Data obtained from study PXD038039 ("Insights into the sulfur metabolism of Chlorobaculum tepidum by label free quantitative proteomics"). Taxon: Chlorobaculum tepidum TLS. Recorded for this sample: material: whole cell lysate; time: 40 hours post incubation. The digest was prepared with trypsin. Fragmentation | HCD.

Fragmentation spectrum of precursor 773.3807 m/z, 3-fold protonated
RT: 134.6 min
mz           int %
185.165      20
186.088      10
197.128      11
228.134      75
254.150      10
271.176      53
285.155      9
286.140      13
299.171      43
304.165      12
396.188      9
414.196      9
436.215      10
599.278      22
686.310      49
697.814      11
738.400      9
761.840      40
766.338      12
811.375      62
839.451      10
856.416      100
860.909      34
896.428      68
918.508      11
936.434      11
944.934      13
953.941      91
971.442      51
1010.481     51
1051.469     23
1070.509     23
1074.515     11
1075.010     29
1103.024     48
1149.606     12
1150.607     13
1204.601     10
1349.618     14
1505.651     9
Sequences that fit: unassigned
Precursor neutral mass: 2317.120 Da